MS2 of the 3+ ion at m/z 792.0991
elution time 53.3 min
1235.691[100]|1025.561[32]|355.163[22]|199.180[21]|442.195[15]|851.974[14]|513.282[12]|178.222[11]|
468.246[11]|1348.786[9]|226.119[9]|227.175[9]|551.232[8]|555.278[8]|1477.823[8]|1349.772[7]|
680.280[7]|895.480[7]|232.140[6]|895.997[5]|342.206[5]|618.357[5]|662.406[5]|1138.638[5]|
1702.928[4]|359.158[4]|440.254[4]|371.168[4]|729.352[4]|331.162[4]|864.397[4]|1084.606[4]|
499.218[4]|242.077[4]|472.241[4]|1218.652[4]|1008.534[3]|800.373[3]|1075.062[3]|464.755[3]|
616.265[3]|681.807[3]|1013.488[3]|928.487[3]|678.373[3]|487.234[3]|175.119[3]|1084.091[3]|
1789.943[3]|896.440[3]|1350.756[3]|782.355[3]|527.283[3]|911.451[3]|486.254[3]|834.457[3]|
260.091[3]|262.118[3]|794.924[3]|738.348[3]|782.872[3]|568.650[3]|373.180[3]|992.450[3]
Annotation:
ion	m/z
y_1	175.119
y_5	662.406
y_7	928.487
y_7++	464.755
y_8	1025.561
y_8++	513.282
y_9	1138.638
y_10	1235.691
y_10++	618.357
y_11	1348.786
y_12	1477.823
y_14	1702.928
y_14++	851.974
y_15	1789.943
y_15++	895.480
b_2	227.175
b_3	342.206
b_5	486.254
y_8-NH3	1008.534
y_13-NH3++	794.924
b_5-H2O	468.246
b_12-H2O	1218.652
a_2	199.180
internal PQ	226.119
internal DSG-H2O	242.077
internal DSG	260.091
internal SGVS	331.162
internal PQE	355.163
internal DSGV	359.158
internal SPQE	442.195
ID: LLDSGVSPQEIPLPHEFLINR
Reliability: very high
Formula: C108H172N28O32; Theoretical neutral mass: 2373.2692 Da; Explained intensity: 70%; Backbone bonds with an ion: 13 of 20

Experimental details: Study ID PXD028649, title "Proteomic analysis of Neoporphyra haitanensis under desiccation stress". The material is from Pyropia haitanensis. Recorded for this sample: material: thalli; treatment: desiccation to 5% relative water content. The protease used was trypsin. Peptides were fragmented with HCD and the spectra were recorded on Orbitrap Fusion Lumos.